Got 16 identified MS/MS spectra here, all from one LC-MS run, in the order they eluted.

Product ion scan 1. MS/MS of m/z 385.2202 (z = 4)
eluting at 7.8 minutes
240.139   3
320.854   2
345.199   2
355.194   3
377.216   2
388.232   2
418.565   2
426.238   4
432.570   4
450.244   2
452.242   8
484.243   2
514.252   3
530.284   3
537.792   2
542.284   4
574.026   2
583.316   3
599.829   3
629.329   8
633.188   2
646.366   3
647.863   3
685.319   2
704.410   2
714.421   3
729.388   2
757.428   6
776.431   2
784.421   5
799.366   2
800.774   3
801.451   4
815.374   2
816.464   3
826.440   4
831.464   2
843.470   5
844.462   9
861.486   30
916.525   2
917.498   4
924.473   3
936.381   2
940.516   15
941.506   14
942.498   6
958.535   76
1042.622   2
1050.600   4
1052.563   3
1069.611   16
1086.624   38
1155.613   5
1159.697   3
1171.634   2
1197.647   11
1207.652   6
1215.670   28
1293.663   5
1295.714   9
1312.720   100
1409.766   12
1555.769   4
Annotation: 646.366 (y5), 861.486 (y7), 958.535 (y8), 1086.624 (y9), 1215.670 (y10), 1312.720 (y11), 1409.766 (y12), 452.242 (b4), 629.329 (y5-NH3), 757.428 (y6-NH3), 843.470 (y7-H2O), 844.462 (y7-NH3), 940.516 (y8-H2O), 941.506 (y8-NH3), 1069.611 (y9-NH3), 1197.647 (y10-H2O), 599.829 (y10-NH3++), 1295.714 (y11-NH3), 647.863 (y11-H2O++), 355.194 (int. PEK), 942.498 (y8-NH3 iso1)
Proposed sequence: KPPEKPSKSERVR - almost certain
Modified residues: none; Calculated monoisotopic mass: 1536.8736 Da; Bonds covered: 7 of 12; Residues whose order the peaks leave open: S7-K8, S9-R13

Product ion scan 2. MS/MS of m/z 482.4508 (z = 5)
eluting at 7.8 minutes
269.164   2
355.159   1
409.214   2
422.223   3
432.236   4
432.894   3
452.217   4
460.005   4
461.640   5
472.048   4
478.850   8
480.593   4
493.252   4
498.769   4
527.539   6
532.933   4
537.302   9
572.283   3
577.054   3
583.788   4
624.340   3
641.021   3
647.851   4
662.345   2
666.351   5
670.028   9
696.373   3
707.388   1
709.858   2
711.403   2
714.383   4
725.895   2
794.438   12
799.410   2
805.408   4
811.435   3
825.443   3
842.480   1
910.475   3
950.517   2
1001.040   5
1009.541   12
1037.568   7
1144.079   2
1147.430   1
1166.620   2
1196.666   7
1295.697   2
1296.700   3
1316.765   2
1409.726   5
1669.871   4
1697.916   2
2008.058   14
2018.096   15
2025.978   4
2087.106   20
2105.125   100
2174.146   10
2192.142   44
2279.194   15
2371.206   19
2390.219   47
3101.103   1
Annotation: 409.214 (y3), 537.302 (y4), 269.164 (y4++), 666.351 (y5), 794.438 (y6), 1037.568 (y8), 1166.620 (y9), 583.788 (y9++), 647.851 (y10++), 432.236 (y10+++), 1409.726 (y11), 2008.058 (y16), 670.028 (y16+++), 2105.125 (y17), 2192.142 (y18), 2279.194 (y19), 696.373 (y11-H2O++), 2087.106 (y17-H2O), 2174.146 (y18-H2O), 478.850 (parent-H2O^5)
Proposed sequence: ESSPGKREKDKEKDKEKRFS - almost certain
Modified residues: none; Calculated monoisotopic mass: 2407.2455 Da; Bonds covered: 12 of 19; Residues whose order the peaks leave open: G5-K9, K13-D14, R18-S20

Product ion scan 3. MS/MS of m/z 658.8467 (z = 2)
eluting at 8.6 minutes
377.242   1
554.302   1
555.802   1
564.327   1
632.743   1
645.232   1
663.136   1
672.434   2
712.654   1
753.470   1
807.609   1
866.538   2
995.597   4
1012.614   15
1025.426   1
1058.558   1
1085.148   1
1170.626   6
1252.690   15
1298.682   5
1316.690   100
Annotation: 672.434 (y5), 1012.614 (y8), 564.327 (y9++), 645.232 (b5), 1170.626 (b9), 995.597 (y8-NH3), 555.802 (y9-NH3++), 1316.690 (parent)
Proposed sequence: (ac)-M(ox)DPKDRKKIQ - highly likely
Modified residues: acetylation on the N-terminus and oxidation on M1; Calculated monoisotopic mass: 1315.6918 Da; Bonds covered: 4 of 9; Residues whose order the peaks leave open: P3-D5, R6-I9

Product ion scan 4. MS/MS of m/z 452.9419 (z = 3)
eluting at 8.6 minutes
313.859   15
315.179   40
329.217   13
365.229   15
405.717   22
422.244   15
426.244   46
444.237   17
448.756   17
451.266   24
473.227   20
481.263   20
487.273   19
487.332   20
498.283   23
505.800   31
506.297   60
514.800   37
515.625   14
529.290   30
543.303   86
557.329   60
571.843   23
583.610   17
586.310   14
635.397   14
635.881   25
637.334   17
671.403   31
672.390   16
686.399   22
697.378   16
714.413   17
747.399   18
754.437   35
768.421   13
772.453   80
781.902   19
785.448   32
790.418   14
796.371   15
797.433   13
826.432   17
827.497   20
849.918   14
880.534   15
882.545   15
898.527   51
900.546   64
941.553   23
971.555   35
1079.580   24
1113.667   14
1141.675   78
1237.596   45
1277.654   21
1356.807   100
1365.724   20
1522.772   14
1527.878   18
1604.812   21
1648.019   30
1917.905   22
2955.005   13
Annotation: 444.237 (y4), 543.303 (y5), 671.403 (y6), 772.453 (y7), 900.546 (y8), 514.800 (y9++), 1141.675 (y10), 635.397 (y11++), 329.217 (b3), 686.399 (b6), 1113.667 (b10), 557.329 (b10++), 426.244 (y4-H2O), 754.437 (y7-H2O), 882.545 (y8-H2O), 505.800 (y9-H2O++), 506.297 (y9-NH3++), 1356.807 (parent)
Proposed sequence: SKIQKTKVEAPK - almost certain
Modified residues: none; Calculated monoisotopic mass: 1355.8136 Da; Bonds covered: 9 of 11; Residues whose order the peaks leave open: E9-A10, P11-K12

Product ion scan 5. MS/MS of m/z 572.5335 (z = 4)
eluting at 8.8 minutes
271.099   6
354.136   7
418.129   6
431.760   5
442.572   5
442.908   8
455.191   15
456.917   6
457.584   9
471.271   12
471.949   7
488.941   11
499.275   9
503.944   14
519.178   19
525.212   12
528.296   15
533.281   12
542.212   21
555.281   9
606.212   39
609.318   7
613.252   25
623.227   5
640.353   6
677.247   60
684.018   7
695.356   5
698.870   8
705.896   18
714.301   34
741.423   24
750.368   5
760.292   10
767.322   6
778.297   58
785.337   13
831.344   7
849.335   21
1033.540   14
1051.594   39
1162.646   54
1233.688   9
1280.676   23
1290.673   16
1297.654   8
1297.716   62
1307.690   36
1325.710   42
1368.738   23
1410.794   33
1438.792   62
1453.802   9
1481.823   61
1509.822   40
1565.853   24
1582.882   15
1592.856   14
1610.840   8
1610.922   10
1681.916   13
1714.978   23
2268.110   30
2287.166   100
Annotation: 271.099 (y2), 418.129 (y3), 519.178 (y4), 606.212 (y5), 677.247 (y6), 778.297 (y7), 849.335 (y8), 1162.646 (b10), 1325.710 (b11), 442.572 (b11+++), 1438.792 (b12), 1509.822 (b13), 503.944 (b13+++), 1610.840 (b14), 1681.916 (b15), 354.136 (y3-CH4SO), 542.212 (y5-CH4SO), 613.252 (y6-CH4SO), 714.301 (y7-CH4SO), 760.292 (y7-H2O), 785.337 (y8-CH4SO), 1307.690 (b11-H2O), 1592.856 (b14-H2O), 1297.716 (a11), 1410.794 (a12), 1481.823 (a13), 1582.882 (a14), 442.908 (b11+++ iso1)
Proposed sequence: KRPSQRHGSKYLATASTM(ox)DH - highly likely
Modified residues: oxidation on M18; Calculated monoisotopic mass: 2286.1287 Da; Bonds covered: 9 of 19; Residues whose order the peaks leave open: K1-K10, D19-H20

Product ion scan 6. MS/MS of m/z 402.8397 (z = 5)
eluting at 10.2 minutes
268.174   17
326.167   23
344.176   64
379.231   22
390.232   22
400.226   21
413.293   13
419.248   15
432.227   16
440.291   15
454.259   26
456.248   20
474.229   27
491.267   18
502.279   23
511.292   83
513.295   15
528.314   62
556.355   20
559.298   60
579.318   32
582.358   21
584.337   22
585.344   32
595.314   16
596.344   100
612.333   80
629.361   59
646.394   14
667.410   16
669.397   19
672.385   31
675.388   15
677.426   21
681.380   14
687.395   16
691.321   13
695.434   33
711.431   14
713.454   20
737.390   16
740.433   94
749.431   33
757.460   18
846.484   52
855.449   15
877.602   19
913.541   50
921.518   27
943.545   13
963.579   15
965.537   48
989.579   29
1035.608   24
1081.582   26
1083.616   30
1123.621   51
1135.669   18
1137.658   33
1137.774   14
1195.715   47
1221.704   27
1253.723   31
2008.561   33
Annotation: 344.176 (y3), 559.298 (y5), 672.385 (y6), 1253.723 (y11), 413.293 (b3), 528.314 (b4), 629.361 (b5), 757.460 (b6), 379.231 (b6++), 326.167 (y3-H2O), 454.259 (y4-H2O), 268.174 (b2-NH3), 511.292 (b4-NH3), 612.333 (b5-NH3), 740.433 (b6-NH3), 419.248 (b7-NH3++), 965.537 (b8-H2O), 400.226 (int. RKD), 582.358 (int. PEVKK), 695.434 (int. PEVKKL)
Proposed sequence: KRKDTKPEVKKLSKPDL - highly likely
Modified residues: none; Calculated monoisotopic mass: 2009.1997 Da; Bonds covered: 7 of 16; Residues whose order the peaks leave open: K1-K3, P7-K11, S13-K14, P15-L17

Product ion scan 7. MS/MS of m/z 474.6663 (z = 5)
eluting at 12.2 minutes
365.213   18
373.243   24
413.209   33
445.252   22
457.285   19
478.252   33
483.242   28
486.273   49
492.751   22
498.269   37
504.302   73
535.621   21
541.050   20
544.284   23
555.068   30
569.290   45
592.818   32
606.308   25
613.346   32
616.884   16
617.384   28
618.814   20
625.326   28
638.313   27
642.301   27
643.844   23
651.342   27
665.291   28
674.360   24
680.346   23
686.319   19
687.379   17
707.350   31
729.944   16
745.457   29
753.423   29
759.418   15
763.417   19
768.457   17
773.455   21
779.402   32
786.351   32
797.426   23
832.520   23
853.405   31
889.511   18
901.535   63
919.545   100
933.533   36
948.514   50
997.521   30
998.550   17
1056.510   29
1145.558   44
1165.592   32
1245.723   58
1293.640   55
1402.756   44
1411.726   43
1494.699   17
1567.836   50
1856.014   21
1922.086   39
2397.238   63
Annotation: 504.302 (y4), 617.384 (y5), 745.457 (y6), 373.243 (y6++), 832.520 (y7), 919.545 (y8), 616.884 (y11++), 613.346 (y16+++), 413.209 (b7++), 569.290 (b10++), 618.814 (b11++), 997.521 (b18++), 901.535 (y8-H2O), 1922.086 (y17-NH3)
Proposed sequence: GPLYTHRQPSVTISSKIQKTK - almost certain
Modified residues: none; Calculated monoisotopic mass: 2368.3227 Da; Bonds covered: 10 of 20; Residues whose order the peaks leave open: G1-T5, H6-R7, Q8-S10, T12-I13, K19-K21

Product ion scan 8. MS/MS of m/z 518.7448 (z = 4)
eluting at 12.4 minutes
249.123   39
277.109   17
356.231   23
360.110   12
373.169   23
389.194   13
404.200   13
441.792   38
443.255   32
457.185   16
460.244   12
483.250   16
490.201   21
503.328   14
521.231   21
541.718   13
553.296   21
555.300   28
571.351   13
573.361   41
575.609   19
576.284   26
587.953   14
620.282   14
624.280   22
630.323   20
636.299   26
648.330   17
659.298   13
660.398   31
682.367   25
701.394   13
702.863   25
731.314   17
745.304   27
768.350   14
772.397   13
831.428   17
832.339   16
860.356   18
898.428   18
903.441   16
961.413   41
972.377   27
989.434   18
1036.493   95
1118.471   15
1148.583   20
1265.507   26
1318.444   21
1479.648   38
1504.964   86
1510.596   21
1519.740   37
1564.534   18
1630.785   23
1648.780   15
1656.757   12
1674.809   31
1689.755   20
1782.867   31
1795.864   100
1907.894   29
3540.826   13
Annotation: 573.361 (y6), 660.398 (y7), 702.863 (y13++), 1519.740 (y14), 1648.780 (y15), 1795.864 (y16), 898.428 (y16++), 277.109 (b2), 772.397 (y8-NH3), 1630.785 (y15-H2O), 1907.894 (y17-NH3), 1265.507 (b10-H2O), 249.123 (a2), 1036.493 (parent++), 356.231 (int. AGKV), 373.169 (int. EDK)
Proposed sequence: FEFEDKKEDDESAGKVKA - highly likely
Modified residues: none; Calculated monoisotopic mass: 2070.9746 Da; Bonds covered: 6 of 17; Residues whose order the peaks leave open: F1-E2, K6-E11, A13-A18

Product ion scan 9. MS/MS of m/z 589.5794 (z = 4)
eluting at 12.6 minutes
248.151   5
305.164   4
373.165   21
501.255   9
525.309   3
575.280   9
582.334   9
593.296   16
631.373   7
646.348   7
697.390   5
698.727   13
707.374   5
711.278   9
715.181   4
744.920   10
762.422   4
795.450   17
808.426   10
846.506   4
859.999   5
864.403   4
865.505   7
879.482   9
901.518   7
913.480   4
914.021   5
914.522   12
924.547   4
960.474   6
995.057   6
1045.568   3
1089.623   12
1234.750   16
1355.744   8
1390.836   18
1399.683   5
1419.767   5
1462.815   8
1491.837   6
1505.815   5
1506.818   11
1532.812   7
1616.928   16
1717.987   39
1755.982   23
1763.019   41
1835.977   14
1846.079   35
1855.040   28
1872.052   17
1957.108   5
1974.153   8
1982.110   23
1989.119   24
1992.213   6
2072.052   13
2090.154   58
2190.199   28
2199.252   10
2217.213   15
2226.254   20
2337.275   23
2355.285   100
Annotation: 373.165 (y3), 501.255 (y4), 1763.019 (y15), 631.373 (y16+++), 1989.119 (y17), 995.057 (y17++), 2090.154 (y18), 1045.568 (y18++), 697.390 (y18+++), 593.296 (b5), 1755.982 (b15), 1855.040 (b16), 582.334 (y5-H2O), 248.151 (b2-H2O), 575.280 (b5-H2O), 762.422 (b13-H2O++), 2190.199 (b19-H2O), 2355.285 (parent)
Proposed sequence: HKTPEPVPRRTEITIVKPQE - highly likely
Modified residues: none; Calculated monoisotopic mass: 2354.3070 Da; Bonds covered: 7 of 19; Residues whose order the peaks leave open: H1-K2, P6-I15, P18-E20

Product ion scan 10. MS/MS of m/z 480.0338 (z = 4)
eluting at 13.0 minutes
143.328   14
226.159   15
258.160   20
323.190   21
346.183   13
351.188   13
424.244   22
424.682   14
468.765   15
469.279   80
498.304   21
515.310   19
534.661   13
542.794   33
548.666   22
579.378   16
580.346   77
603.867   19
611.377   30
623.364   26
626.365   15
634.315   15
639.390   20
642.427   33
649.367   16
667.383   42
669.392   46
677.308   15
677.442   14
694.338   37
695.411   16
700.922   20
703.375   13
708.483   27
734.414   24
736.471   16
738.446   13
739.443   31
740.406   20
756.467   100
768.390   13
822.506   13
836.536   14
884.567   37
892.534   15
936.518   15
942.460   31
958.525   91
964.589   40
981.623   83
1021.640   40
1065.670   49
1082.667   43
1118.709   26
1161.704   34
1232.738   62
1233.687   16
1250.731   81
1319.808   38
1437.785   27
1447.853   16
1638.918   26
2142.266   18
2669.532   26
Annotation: 515.310 (y4), 756.467 (y6), 884.567 (y7), 981.623 (y8), 1082.667 (y9), 1250.731 (y11), 669.392 (y12++), 258.160 (b2), 580.346 (b5), 667.383 (b6), 936.518 (b9), 468.765 (b9++), 1161.704 (b11), 498.304 (y4-NH3), 611.377 (y5-NH3), 739.443 (y6-NH3), 964.589 (y8-NH3), 1065.670 (y9-NH3), 1232.738 (y11-H2O), 1233.687 (y11-NH3), 1319.808 (y12-H2O), 1447.853 (y13-H2O), 649.367 (b6-H2O), 639.390 (a6), 736.471 (int. PKQLRL)
Proposed sequence: RTPPKSPATPKQLRLIN - almost certain
Modified residues: none; Calculated monoisotopic mass: 1916.1320 Da; Bonds covered: 8 of 16; Residues whose order the peaks leave open: R1-T2, P3-K5, P7-A8, Q12-L13, R14-N17

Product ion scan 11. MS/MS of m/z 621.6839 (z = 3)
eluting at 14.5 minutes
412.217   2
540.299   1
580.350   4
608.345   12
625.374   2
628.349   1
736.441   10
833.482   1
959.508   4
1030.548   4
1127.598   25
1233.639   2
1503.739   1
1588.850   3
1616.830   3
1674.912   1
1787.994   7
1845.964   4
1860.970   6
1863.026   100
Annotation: 959.508 (y9), 1030.548 (y10), 1127.598 (y11), 628.349 (y12++), 608.345 (b6), 736.441 (b7), 1674.912 (b16), 1787.994 (b17), 580.350 (a6), 1863.026 (parent)
Proposed sequence: RAPSPVKPASLERVEGLG - highly likely
Modified residues: none; Calculated monoisotopic mass: 1862.0374 Da; Bonds covered: 6 of 17; Residues whose order the peaks leave open: R1-V6, S10-G16

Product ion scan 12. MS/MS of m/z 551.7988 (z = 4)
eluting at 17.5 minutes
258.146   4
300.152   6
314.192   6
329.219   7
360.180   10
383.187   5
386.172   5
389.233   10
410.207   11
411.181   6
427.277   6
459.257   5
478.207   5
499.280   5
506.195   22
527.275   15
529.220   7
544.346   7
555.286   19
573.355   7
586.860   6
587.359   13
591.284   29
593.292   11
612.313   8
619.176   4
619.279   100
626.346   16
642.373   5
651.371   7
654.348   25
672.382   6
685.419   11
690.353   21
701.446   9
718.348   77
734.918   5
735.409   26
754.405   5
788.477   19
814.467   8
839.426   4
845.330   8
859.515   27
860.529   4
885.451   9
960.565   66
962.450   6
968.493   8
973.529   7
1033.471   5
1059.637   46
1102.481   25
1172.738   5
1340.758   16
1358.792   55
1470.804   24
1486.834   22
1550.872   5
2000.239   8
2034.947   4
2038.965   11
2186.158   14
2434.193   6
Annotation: 389.233 (y3), 573.355 (y5), 701.446 (y6), 788.477 (y7), 859.515 (y8), 960.565 (y9), 1059.637 (y10), 586.860 (y11++), 651.371 (y12++), 1358.792 (y13), 1486.834 (y14), 506.195 (b4), 619.279 (b5), 718.348 (b6), 258.146 (y2-H2O), 642.373 (y12-H2O++), 1340.758 (y13-H2O), 734.918 (y14-H2O++), 735.409 (y14-NH3++), 555.286 (b5-CH4SO), 654.348 (b6-CH4SO), 839.426 (b8-CH4SO), 478.207 (a4), 591.284 (a5), 690.353 (a6), 300.152 (int. GEL), 860.529 (y8 iso1)
Proposed sequence: M(ox)DRSLVQGELVTASKAIIEK - almost certain
Modified residues: oxidation on M1; Calculated monoisotopic mass: 2203.1882 Da; Bonds covered: 13 of 19; Residues whose order the peaks leave open: M1-S4, A16-I17, I18-K20

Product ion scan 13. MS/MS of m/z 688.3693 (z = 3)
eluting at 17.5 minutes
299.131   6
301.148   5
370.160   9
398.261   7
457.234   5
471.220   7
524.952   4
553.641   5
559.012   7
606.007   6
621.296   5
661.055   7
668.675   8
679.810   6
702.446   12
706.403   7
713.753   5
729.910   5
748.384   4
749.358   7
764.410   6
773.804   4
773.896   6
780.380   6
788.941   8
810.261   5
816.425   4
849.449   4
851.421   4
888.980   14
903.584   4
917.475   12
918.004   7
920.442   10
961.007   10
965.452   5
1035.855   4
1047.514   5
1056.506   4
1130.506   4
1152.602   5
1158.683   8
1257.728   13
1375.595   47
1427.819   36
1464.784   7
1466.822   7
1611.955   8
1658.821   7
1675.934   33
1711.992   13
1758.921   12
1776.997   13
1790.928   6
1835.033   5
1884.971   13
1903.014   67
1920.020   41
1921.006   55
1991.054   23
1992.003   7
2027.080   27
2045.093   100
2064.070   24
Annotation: 702.446 (y6), 1158.683 (y10), 1257.728 (y11), 1427.819 (y13), 1675.934 (y15), 1776.997 (y16), 888.980 (y16++), 917.475 (y17++), 1921.006 (y18), 961.007 (y18++), 1992.003 (y19), 1658.821 (y15-NH3), 1758.921 (y16-H2O), 1903.014 (y18-H2O), 370.160 (b5-H2O), 471.220 (b6-H2O), 457.234 (int. EQAK)
Proposed sequence: AASGTTM(ox)GLVEQAKSLLNKK - highly likely
Modified residues: oxidation on M7; Calculated monoisotopic mass: 2062.1092 Da; Bonds covered: 9 of 19; Residues whose order the peaks leave open: T6-M7, G8-L9, E11-K14, S15-K20

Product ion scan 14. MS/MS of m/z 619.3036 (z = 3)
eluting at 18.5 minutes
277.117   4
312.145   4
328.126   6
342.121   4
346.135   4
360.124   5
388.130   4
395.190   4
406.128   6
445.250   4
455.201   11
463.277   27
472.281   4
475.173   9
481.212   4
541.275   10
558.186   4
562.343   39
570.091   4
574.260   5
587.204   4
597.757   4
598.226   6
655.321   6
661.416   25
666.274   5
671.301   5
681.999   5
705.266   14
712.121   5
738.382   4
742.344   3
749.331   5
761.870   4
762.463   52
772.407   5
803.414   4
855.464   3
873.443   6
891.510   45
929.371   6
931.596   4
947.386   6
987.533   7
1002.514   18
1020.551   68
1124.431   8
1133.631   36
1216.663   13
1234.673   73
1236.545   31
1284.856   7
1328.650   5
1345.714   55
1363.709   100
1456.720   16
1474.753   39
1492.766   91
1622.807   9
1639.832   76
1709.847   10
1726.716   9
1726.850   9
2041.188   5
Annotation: 463.277 (y4), 562.343 (y5), 661.416 (y6), 762.463 (y7), 891.510 (y8), 1020.551 (y9), 1133.631 (y10), 1234.673 (y11), 1363.709 (y12), 1492.766 (y13), 1639.832 (y14), 1726.850 (y15), 1709.847 (b15), 1002.514 (y9-H2O), 1216.663 (y11-H2O), 1345.714 (y12-H2O), 1474.753 (y13-H2O), 738.382 (y13-NH3++), 1622.807 (y14-NH3), 346.135 (b3-H2O), 475.173 (b4-H2O), 705.266 (b6-H2O), 947.386 (b8-H2O), 277.117 (int. FE)
Proposed sequence: ESFEETLEETVVSTKK - almost certain
Modified residues: none; Calculated monoisotopic mass: 1854.9099 Da; Bonds covered: 13 of 15; Residues whose order the peaks leave open: S13-K15

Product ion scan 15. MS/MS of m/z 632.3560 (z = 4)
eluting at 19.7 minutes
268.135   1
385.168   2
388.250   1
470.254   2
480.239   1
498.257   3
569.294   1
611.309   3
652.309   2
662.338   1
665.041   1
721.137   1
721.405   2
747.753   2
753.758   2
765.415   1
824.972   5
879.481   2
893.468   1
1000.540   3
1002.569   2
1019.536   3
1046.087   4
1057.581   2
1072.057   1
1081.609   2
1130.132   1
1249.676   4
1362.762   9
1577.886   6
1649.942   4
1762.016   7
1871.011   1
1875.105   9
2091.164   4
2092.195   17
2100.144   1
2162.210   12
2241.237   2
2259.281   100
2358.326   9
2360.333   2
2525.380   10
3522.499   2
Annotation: 388.250 (y3), 893.468 (y7), 1249.676 (y10), 1362.762 (y11), 1577.886 (y13), 824.972 (y14++), 1762.016 (y15), 1875.105 (y16), 1002.569 (y17++), 2091.164 (y18), 1046.087 (y18++), 2162.210 (y19), 1081.609 (y19++), 721.405 (y19+++), 2259.281 (y20), 1130.132 (y20++), 753.758 (y20+++), 2358.326 (y21), 765.415 (b8), 2241.237 (y20-H2O), 385.168 (int. PASE), 498.257 (int. PASEL)
Proposed sequence: APVPASELLASKILSRTQFEQLK - almost certain
Modified residues: none; Calculated monoisotopic mass: 2525.4217 Da; Bonds covered: 13 of 22; Residues whose order the peaks leave open: A1-P2, S11-K12, L14-R16, T17-E20, Q21-K23

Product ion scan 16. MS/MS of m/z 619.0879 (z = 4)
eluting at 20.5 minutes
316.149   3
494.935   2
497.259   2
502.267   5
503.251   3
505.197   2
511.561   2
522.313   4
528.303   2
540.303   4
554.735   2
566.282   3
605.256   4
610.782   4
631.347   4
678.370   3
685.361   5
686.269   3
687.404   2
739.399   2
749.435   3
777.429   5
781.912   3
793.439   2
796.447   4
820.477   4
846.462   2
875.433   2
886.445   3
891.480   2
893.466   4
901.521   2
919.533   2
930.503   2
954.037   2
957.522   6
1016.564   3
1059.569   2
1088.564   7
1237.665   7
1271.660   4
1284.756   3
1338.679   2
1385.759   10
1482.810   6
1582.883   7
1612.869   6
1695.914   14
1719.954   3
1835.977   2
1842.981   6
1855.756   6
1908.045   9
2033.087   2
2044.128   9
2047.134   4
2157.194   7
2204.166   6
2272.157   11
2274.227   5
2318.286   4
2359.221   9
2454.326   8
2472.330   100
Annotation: 503.251 (y4), 631.347 (y5), 1088.564 (y9), 1908.045 (y16), 540.303 (y18++++), 316.149 (b3), 566.282 (b5), 1385.759 (b12), 1482.810 (b13), 494.935 (b13+++), 1695.914 (b15), 1842.981 (b16), 1059.569 (b18++), 2318.286 (b20), 875.433 (y7-NH3), 777.429 (y13-H2O++)
Proposed sequence: LSDLHAHKLRVDPVNFKFLSH - highly likely
Modified residues: none; Calculated monoisotopic mass: 2472.3390 Da; Bonds covered: 9 of 20; Residues whose order the peaks leave open: L1-D3, L4-H5, A6-D12, V14-N15, L19-S20

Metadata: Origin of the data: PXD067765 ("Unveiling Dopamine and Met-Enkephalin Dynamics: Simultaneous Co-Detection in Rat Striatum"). The sample was prepared from Rattus norvegicus. Experimental condition: material: striatal slice releasate; extract: C18 microbead capture. The peptides under study were measured in the absence of a protease digestion step. The instrument used was timsTOF Pro 2.